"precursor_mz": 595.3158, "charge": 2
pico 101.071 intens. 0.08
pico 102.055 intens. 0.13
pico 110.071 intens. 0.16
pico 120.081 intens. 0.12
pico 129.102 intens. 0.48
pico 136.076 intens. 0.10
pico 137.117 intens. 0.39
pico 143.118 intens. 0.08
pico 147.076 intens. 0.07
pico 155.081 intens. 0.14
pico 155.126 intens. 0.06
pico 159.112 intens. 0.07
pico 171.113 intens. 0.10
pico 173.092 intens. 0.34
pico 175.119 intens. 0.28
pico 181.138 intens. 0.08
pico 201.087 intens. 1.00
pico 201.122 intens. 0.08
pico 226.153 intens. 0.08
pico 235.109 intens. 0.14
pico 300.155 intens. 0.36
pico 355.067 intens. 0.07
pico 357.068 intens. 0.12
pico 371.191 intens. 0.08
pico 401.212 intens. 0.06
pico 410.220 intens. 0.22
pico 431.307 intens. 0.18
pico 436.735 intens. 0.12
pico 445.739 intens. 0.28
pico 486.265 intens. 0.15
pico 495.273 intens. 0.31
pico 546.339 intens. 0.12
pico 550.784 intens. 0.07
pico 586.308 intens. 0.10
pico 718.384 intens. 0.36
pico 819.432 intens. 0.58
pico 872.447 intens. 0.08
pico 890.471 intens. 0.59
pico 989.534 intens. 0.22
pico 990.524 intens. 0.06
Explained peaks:
102.055 Imm-E
143.118 internal-VA-CO
171.113 internal-VA
173.092 a2
175.119 y1
201.087 b2
300.155 b3
371.191 b4
401.212 y7-H2O^2+
410.220 y7^2+
431.307 y3
436.735 y8-H2O^2+
445.739 y8^2+
486.265 y9-H2O^2+
495.273 y9^2+
546.339 y4
550.784 y10-H2O^2+
586.308 precursor-H2O^2+
718.384 y6
819.432 y7
890.471 y8
989.534 y9
Plausible peptides:
* AEVATGDDKKR	99%
Molecular formula: C48H84N16O19
Protein: 14-3-3 protein sigma (SFN, P31947)
Position in protein: 132-142
Species: Homo sapiens

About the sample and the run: Species: Homo sapiens. Conditions of this sample: material: cell lysate; method: SILAC, Q Exactive; silac pair: MCF-10A vs MCF-7. Acquired with HCD fragmentation.